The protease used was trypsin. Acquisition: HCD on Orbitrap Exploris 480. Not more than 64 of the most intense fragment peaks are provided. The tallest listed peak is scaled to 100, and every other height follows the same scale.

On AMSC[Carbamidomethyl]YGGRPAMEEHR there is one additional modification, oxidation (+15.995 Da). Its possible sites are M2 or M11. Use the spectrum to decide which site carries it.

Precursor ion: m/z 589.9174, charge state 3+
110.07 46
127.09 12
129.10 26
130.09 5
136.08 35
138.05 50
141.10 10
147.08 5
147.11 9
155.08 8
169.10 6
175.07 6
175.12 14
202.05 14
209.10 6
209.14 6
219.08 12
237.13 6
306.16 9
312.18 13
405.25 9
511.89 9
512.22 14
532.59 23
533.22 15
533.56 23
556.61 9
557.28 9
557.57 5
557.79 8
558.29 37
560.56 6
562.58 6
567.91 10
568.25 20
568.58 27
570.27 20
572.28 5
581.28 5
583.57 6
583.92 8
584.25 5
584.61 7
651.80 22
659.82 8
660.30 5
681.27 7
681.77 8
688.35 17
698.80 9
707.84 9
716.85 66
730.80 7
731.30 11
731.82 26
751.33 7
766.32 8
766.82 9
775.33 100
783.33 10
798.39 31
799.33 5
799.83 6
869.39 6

Putting the modification on M2 matches y11++ at 651.80, y12++ at 731.82 and y13++ at 775.33; putting it on M11 does not. The site is M2, and the peptide is written AM[Oxidation]SC[Carbamidomethyl]YGGRPAMEEHR.

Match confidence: confident
Annotation: 775.33 (y13++); 110.07 (immonium H); 136.08 (immonium Y); 568.58 (p-CH4SO+++); 731.82 (y12++); 651.80 (y11++); 175.12 (y1); 312.18 (y2); 219.08 (b2); 766.82 (y13-NH3++); 766.32 (y13-H2O++); 155.08 (b2-CH4SO); 869.39 (y7)